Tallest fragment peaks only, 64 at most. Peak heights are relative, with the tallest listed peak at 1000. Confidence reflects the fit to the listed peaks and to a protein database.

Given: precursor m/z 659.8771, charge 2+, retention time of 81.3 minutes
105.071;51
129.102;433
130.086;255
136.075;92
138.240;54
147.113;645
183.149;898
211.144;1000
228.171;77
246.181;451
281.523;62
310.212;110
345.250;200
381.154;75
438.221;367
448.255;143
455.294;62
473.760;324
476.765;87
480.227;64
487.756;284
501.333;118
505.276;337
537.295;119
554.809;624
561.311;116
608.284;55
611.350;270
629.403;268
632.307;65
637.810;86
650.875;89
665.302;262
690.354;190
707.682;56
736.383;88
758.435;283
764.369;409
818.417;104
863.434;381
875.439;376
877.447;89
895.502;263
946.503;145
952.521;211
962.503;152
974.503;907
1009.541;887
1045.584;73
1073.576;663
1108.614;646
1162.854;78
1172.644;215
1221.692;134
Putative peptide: PLVGGHEGAGVVVK
Chance of being right: 0.99
Formula: C59H99N17O17
Theoretical neutral mass: 1317.7405 Da
Precursor mass error: -0.6 ppm
Explained intensity: 82%
Cleavages seen: 12 of 13
From protein: Alcohol dehydrogenase 3, mitochondrial (ADH3, P07246)
Measured neutral mass: 1317.740 Da
Order not shown by the fragments: G8-A9
Peaks accounted for: 147.113 (y1), 246.181 (y2), 345.250 (y3), 501.333 (y5), 629.403 (y7), 758.435 (y8), 895.502 (y9), 448.255 (y9^2), 952.521 (y10), 476.765 (y10^2), 1009.541 (y11), 505.276 (y11^2), 1108.614 (y12), 554.809 (y12^2), 1221.692 (y13), 611.350 (y13^2), 211.144 (b2), 310.212 (b3), 561.311 (b6), 690.354 (b7), 818.417 (b9), 875.439 (b10), 438.221 (b10^2), 974.503 (b11), 487.756 (b11^2), 1073.576 (b12), 537.295 (b12^2), 1172.644 (b13), 129.102 (y1-H2O), 130.086 (y1-NH3), 228.171 (y2-H2O), 183.149 (a2), 1045.584 (a12), 650.875 (precursor-H2O^2), 381.154 (internal GGHE)

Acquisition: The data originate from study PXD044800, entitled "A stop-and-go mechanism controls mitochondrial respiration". Source species: Saccharomyces cerevisiae. Experimental condition: material: mitochondria. Peptides were generated by digestion with trypsin. Acquisition instrument: Orbitrap Exploris 480.